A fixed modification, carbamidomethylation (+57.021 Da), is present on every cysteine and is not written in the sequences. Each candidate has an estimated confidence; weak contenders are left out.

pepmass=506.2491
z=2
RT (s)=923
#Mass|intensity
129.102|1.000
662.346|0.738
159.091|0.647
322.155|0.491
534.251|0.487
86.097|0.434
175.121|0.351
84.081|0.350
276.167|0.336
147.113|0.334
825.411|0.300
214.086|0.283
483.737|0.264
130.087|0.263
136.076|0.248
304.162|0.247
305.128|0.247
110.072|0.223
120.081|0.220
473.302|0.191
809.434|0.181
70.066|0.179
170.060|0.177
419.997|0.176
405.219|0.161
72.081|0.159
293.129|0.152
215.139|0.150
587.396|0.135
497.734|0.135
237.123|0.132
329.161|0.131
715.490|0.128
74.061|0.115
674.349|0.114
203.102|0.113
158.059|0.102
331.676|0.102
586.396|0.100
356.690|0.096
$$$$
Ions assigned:
175.121  y1 +R
304.162  y2 +E
534.251  y4 +TE
662.346  y5 +K
331.676  y5^2
825.411  y6 +Y
322.155  a2
497.734  parent-NH3^2
74.061  immonium T
84.081  immonium K-NH3
136.076  immonium Y
159.091  immonium W
Proposed peptide: WYKTEER - 0.99
Molecular formula: C46H66N12O14; Monoisotopic mass: 1010.4821 Da; Share of listed intensity explained: 41%; Observed mass: 1010.484 Da

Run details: The sample was taken from Nasonia vitripennis. Proteolytic enzyme: trypsin. Spectrometer: Q Exactive HF.